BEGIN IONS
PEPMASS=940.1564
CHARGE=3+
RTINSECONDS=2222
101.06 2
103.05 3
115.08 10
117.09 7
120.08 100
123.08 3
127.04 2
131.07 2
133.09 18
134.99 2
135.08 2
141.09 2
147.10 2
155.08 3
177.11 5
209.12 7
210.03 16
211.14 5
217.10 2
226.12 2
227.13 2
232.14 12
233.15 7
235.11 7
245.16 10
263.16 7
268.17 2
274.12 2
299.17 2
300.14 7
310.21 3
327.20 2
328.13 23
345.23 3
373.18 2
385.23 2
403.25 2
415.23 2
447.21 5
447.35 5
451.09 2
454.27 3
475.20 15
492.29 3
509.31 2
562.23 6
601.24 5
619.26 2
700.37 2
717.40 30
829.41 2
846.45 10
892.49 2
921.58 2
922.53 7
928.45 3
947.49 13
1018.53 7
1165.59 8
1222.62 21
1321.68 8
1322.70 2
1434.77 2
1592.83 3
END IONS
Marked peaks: 120.08 imm(F) | 155.08 int(GP) | 211.14 int(PL) | 217.10 int(FS-H2O) | 226.12 int(PQ) | 232.14 y2 | 235.11 int(FS) | 268.17 int(GPL) | 299.17 int(VQA) | 300.14 a3 | 310.21 int(PLV) | 328.13 b3 | 345.23 y3 | 373.18 int(PQF) | 447.21 a4 | 475.20 b4 | 492.29 y4 | 509.31 int(PLVQA) | 562.23 b5 | 601.24 b6-H2O | 619.26 b6 | 700.37 y6-NH3 | 717.40 y6 | 829.41 b8 | 846.45 y7 | 892.49 y26+++ | 928.45 b9 | 947.49 y8 | 1018.53 y9 | 1165.59 y10 | 1222.62 y11 | 1321.68 y12 | 1434.77 y13 | 1592.83 y15
Rank 1: C[+39.9949]ALFSGPLVQAVSALVGFATEPQFLGR
Confidence: 70%
Measured neutral mass: 2817.447 Da

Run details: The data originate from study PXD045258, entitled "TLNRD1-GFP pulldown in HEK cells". The material is from Homo sapiens. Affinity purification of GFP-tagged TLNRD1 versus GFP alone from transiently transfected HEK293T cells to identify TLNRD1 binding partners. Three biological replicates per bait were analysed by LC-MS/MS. Recorded for this sample: strain: HEK293T; material: cell lysate; genotype: transient expression of GFP-TLNRD1; treatment: GFP-TLNRD1 bait; medium: DMEM with 10% fetal bovine serum; extract: GFP-Trap pulldown. The enzyme used for digestion was trypsin. Recorded with HCD fragmentation (instrument: Orbitrap Fusion Lumos).